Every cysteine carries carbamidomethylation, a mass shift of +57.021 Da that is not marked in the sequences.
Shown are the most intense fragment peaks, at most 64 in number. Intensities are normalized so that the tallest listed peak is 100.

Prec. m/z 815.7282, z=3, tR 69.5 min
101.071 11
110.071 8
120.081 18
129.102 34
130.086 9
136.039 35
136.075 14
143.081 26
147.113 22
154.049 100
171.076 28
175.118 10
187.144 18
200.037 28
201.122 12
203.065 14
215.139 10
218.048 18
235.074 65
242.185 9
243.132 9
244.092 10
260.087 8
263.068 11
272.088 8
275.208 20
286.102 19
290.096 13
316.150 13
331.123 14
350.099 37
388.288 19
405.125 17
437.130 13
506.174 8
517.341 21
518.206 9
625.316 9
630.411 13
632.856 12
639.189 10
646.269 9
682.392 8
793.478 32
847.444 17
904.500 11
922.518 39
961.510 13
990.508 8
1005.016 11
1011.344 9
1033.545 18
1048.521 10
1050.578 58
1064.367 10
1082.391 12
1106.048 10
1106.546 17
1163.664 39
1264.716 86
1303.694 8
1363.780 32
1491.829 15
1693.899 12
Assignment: SM(+15.99)DSSDLSDGAVTLQEYLELKK - high, 99%
Modifications: oxidation on M2 | Bonds covered: 19 of 21 | Neutral mass: 2444.163 Da | Order not fixed by the main ion series: S1-M2, S8-D9
Interpreted peaks: 147.113 y1, 275.208 y2, 388.288 y3, 517.341 y4, 630.411 y5, 793.478 y6, 922.518 y7, 1050.578 y8, 1163.664 y9, 1264.716 y10, 632.856 y10^2+, 1363.780 y11, 682.392 y11^2+, 1491.829 y13, 1693.899 y15, 847.444 y15^2+, 961.510 y17^2+, 1005.016 y18^2+, 1048.521 y19^2+, 1106.048 y20^2+, 235.074 b2, 350.099 b3, 437.130 b4, 639.189 b6, 1011.344 b10, 1082.391 b11, 129.102 y1-18, 130.086 y1-17, 904.500 y7-18, 1033.545 y8-17, 171.076 b2-64, 286.102 b3-64, 1064.367 b11-18, 187.144 int(TL-28), 201.122 int(LS), 203.065 int(DS), 215.139 int(TL), 242.185 int(LK), 243.132 int(LE), 244.092 int(DGA), 260.087 int(SDG), 263.068 int(M(+15.99)D), 272.088 int(DSS-18), 290.096 int(DSS), 316.150 int(SDL), 331.123 int(SDGA), 405.125 int(DSSD), 101.071 imm. Q, 136.075 imm. Y, 1106.546 y20^2+ 13C

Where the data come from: The study covers Mus musculus and Rattus norvegicus. Enzyme used for proteolysis: trypsin.